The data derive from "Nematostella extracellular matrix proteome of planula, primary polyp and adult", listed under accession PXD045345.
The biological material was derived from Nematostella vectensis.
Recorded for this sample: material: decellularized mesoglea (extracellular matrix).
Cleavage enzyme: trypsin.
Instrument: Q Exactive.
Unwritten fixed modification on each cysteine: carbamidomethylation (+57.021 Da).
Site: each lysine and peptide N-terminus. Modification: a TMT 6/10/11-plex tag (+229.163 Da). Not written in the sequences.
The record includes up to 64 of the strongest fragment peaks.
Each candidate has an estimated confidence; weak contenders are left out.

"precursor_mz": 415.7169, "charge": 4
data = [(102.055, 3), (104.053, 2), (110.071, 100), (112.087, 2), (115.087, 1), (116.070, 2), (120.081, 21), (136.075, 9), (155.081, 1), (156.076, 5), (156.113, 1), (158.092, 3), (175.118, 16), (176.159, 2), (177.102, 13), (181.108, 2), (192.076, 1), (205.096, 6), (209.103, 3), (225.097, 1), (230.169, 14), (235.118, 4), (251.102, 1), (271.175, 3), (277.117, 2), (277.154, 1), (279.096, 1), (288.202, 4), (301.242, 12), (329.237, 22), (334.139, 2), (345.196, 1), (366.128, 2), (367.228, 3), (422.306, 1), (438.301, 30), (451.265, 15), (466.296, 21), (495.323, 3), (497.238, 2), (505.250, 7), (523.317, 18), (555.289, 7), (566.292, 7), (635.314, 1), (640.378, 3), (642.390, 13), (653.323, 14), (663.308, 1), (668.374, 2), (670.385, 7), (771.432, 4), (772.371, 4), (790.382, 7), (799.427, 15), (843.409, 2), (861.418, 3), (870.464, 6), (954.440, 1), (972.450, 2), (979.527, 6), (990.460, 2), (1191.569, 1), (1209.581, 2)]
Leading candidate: VHGFEAHSDYLR
Certainty: very strong, 99%
Precursor mass error: +1.0 ppm
Bonds covered: 11 of 11
Protein: Coatomer subunit beta' (NEMVEDRAFT_v1g239070, A7RL77)
Protein positions: 92-103
Taxon: Nematostella vectensis
Neutral mass: 1658.838 Da
Fragment assignments: y(1) at 175.118, y(2) at 288.202, y(3) at 451.265, y(4) at 566.292, y(5) at 653.323, y(6) at 790.382, y(7) at 861.418, y(8) at 990.460, b(1) at 329.237, b(2) at 466.296, b(3) at 523.317, b(4) at 670.385, b(5) at 799.427, b(6) at 870.464, b(9) at 1209.581, y(1)-NH3 at 158.092, y(2)-NH3 at 271.175, y(5)-H2O at 635.314, y(6)-H2O at 772.371, y(7)-H2O at 843.409, y(8)-H2O at 972.450, b(9)-H2O at 1191.569, a(1) at 301.242, a(2) at 438.301, a(3) at 495.323, a(4) at 642.390, a(5) at 771.432, internal-GF-CO at 177.102, internal-AH-CO at 181.108, internal-GF at 205.096, internal-AH at 209.103, internal-HS at 225.097, internal-DY-CO at 251.102, internal-FE at 277.117, internal-YL at 277.154, internal-DY at 279.096, internal-GFE at 334.139, internal-SDY at 366.128, imm(E) at 102.055, imm(H) at 110.071, imm(R-NH3) at 112.087, imm(F) at 120.081, imm(Y) at 136.075, whole tag at 230.169